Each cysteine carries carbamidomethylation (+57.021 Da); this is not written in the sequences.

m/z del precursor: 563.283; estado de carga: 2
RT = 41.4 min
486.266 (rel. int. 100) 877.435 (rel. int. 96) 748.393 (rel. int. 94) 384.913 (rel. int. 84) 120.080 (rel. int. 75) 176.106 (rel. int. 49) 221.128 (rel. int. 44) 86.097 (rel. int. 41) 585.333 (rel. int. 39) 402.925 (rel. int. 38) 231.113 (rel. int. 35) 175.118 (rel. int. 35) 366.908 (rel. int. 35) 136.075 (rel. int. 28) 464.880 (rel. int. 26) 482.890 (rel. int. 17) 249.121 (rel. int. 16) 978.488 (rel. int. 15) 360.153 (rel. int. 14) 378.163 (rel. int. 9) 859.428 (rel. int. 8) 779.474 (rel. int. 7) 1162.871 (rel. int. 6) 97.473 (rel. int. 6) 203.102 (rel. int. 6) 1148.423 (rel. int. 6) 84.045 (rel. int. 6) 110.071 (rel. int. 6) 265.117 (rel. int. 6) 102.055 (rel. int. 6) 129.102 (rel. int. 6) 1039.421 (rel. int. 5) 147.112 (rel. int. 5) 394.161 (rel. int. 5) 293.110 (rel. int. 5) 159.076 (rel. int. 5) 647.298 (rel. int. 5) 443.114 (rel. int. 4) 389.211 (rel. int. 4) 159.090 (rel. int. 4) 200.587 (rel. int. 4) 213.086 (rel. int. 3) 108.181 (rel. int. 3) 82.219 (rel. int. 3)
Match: FTEYVPVDR (0.99)
Theoretical neutral mass: 1124.5502 Da
Observed mass: 1124.551 Da
Order not fixed by the main ion series: V7-D8
Ion assignments: 84.045 [E-H2O immonium]; 102.055 [E immonium]; 120.080 [F immonium]; 136.075 [Y immonium]; 175.118 [y1]; 221.128 [a2]; 231.113 [b2-H2O]; 249.121 [b2]; 265.117 [internal EY-CO]; 293.110 [internal EY]; 360.153 [b3-H2O]; 378.163 [b3]; 389.211 [y3]; 394.161 [internal TEY]; 486.266 [y4]; 585.333 [y5]; 748.393 [y6]; 859.428 [y7-H2O]; 877.435 [y7]; 978.488 [y8]

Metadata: The sample was prepared from Paramecium tetraurelia. Enzyme used for proteolysis: trypsin. Spectra were acquired on timsTOF Pro 2.